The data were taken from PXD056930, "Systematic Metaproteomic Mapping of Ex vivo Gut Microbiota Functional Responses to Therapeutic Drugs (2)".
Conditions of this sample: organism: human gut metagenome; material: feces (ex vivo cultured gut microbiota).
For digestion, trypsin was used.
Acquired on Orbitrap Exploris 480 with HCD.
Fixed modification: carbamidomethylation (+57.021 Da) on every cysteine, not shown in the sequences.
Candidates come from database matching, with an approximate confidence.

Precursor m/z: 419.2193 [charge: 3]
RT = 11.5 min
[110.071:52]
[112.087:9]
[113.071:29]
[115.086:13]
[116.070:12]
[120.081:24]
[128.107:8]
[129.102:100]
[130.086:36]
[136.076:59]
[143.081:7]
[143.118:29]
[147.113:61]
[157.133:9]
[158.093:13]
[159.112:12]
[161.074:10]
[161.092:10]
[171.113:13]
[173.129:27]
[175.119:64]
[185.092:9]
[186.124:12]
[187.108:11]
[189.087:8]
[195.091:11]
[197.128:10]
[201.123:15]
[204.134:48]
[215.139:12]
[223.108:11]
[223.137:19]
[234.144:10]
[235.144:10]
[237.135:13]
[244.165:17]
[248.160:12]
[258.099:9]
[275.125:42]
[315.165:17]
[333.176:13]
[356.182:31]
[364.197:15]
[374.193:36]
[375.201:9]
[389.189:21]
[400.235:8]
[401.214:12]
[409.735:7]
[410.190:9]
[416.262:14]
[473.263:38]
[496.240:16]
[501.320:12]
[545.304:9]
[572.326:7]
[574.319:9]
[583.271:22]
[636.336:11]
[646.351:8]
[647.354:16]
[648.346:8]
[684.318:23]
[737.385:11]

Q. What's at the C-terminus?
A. It is lysine (K).

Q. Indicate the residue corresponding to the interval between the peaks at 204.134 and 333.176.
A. Gap of 129.042 observed, consistent with residue mass 129.043 for glutamate (E).

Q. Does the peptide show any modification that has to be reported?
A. Negative.

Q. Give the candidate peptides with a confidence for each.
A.
1) HHVVVTSYEGK (0.99)

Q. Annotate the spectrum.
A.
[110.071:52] immonium H
[112.087:9] n/a
[113.071:29] n/a
[115.086:13] n/a
[116.070:12] n/a
[120.081:24] n/a
[128.107:8] n/a
[129.102:100] y1-H2O
[130.086:36] y1-NH3
[136.076:59] immonium Y
[143.081:7] n/a
[143.118:29] n/a
[147.113:61] y1
[157.133:9] n/a
[158.093:13] n/a
[159.112:12] n/a
[161.074:10] n/a
[161.092:10] int. TS-CO
[171.113:13] n/a
[173.129:27] int. VT-CO
[175.119:64] n/a
[185.092:9] n/a
[186.124:12] y2-H2O
[187.108:11] y2-NH3
[189.087:8] int. TS
[195.091:11] n/a
[197.128:10] n/a
[201.123:15] int. VT
[204.134:48] y2
[215.139:12] n/a
[223.108:11] n/a
[223.137:19] n/a
[234.144:10] n/a
[235.144:10] n/a
[237.135:13] b4++
[244.165:17] n/a
[248.160:12] n/a
[258.099:9] n/a
[275.125:42] b2
[315.165:17] y3-H2O
[333.176:13] y3
[356.182:31] b3-H2O
[364.197:15] n/a
[374.193:36] b3
[375.201:9] n/a
[389.189:21] n/a
[400.235:8] n/a
[401.214:12] n/a
[409.735:7] n/a
[410.190:9] n/a
[416.262:14] n/a
[473.263:38] b4
[496.240:16] y4
[501.320:12] n/a
[545.304:9] n/a
[572.326:7] b5
[574.319:9] n/a
[583.271:22] y5
[636.336:11] n/a
[646.351:8] n/a
[647.354:16] n/a
[648.346:8] n/a
[684.318:23] y6
[737.385:11] n/a

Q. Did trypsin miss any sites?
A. None present.

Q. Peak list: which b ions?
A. b2, b3, b4 and b5.

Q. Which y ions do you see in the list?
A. y1, y2, y3, y4, y5 and y6.

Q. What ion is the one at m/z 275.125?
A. The signal at m/z 275.125 corresponds to b2, namely the first 2 residues (HH), charge 1+.